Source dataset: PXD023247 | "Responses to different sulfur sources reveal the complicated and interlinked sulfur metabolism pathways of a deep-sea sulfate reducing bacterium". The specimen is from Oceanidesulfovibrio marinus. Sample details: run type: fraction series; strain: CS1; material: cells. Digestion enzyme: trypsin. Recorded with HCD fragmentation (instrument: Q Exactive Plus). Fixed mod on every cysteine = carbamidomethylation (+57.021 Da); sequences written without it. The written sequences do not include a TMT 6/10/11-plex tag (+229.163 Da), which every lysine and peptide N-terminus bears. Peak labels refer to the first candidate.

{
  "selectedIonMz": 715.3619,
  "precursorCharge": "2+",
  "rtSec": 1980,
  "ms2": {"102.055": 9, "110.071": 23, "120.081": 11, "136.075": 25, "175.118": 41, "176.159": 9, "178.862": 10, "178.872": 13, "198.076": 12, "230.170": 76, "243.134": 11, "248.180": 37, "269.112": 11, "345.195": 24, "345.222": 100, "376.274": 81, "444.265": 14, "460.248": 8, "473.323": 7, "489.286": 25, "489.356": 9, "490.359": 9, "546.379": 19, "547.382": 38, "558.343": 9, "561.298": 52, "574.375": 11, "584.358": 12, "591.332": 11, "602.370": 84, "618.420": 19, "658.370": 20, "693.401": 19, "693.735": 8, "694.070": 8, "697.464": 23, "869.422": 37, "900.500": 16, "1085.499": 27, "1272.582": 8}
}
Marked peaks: F immonium (120.081) | Y immonium (136.075) | y1 (175.118) | cleaved tag (230.170) | b1 (345.195) | y3 (345.222) | b2 (444.265) | y4 (460.248) | y5 (561.298) | b3 (591.332) | b5 (869.422) | b7 (1085.499)
Candidate sequences:
#1 DVFYDTDGIR (confidence 0.99)
Modifications: only the fixed ones; Chemical formula: C61[13C]4H97N14[15N]O21; Calculated monoisotopic mass: 1428.7088 Da; Share of listed intensity explained: 43%; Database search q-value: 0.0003; Protein: Histone deacetylase (DQK91_07335, A0A6P1ZJ03); Protein positions: 353-362; Taxon: Oceanidesulfovibrio marinus; Order not shown by the fragments: Y4-D5, G8-I9